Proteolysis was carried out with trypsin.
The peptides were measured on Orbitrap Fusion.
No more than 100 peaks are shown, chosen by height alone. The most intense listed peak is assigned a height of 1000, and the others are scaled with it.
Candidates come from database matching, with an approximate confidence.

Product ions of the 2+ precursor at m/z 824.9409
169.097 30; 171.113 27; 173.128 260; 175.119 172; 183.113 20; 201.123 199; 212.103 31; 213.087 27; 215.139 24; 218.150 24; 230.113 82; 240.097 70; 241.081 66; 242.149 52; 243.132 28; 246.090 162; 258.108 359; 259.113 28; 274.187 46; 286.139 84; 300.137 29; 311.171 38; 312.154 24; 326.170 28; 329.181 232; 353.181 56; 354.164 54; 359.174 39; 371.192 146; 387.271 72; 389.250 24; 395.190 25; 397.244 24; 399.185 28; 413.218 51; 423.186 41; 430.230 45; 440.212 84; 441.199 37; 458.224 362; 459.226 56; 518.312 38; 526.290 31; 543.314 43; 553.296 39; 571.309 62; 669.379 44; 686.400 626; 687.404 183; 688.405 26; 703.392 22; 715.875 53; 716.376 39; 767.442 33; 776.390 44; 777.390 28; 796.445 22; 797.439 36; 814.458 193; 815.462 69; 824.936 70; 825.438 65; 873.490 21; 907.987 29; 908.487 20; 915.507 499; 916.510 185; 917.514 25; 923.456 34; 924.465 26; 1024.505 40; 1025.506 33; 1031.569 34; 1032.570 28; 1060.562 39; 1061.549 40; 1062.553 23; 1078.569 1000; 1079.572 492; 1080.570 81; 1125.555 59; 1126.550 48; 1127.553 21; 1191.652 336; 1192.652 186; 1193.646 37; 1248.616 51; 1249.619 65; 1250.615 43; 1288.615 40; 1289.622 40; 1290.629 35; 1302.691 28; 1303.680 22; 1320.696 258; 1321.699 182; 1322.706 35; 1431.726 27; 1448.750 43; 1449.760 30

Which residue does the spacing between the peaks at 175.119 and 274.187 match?
The gap equals 99.068 and corresponds to valine (V), which has a residue mass of 99.068.

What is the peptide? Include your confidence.
  SLQEIYTQPAMLVR - 99%

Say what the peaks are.
ion	m/z
PA internal	169.097
a2	173.128
y1	175.119
b2-H2O	183.113
b2	201.123
TQ-H2O internal	212.103
EI-CO internal	215.139
TQ internal	230.113
QE-H2O internal	240.097
LQ internal	242.149
EI internal	243.132
QE internal	258.108
QE internal M+1	259.113
y2	274.187
PAM internal	300.137
b3-H2O	311.171
b3-NH3	312.154
b3	329.181
LQE-H2O internal	353.181
LQE internal	371.192
y3	387.271
PAML internal	413.218
a4	430.230
b4-H2O	440.212
b4-NH3	441.199
b4	458.224
b4 M+1	459.226
y4	518.312
a5	543.314
b5-H2O	553.296
b5	571.309
y6-NH3	669.379
y6	686.400
y6 M+1	687.404
y6 M+2	688.405
y12-H2O(2+)	715.875
y12-H2O(2+) M+1	716.376
y7-NH3	797.439
y7	814.458
y7 M+1	815.462
prec(2+)	824.936
prec(2+) M+1	825.438
y8	915.507
y8 M+1	916.510
y8 M+2	917.514
y9-H2O	1060.562
y9-NH3	1061.549
y9-NH3 M+1	1062.553
y9	1078.569
y9 M+1	1079.572
y9 M+2	1080.570
y10	1191.652
y10 M+1	1192.652
y10 M+2	1193.646
y11-H2O	1302.691
y11	1320.696
y11 M+1	1321.699
y11 M+2	1322.706
y12-NH3	1431.726
y12	1448.750
y12 M+1	1449.760

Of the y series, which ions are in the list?
y1, y2, y3, y4, y6, y7, y8, y9, y10, y11 and y12.

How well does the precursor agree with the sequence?
The m/z should be 824.9400 in theory, so the error is +1.1 ppm.

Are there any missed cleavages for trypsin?
Zero.

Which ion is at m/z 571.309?
At m/z 571.309: b5, corresponding to the first 5 residues (SLQEI), charge 1+.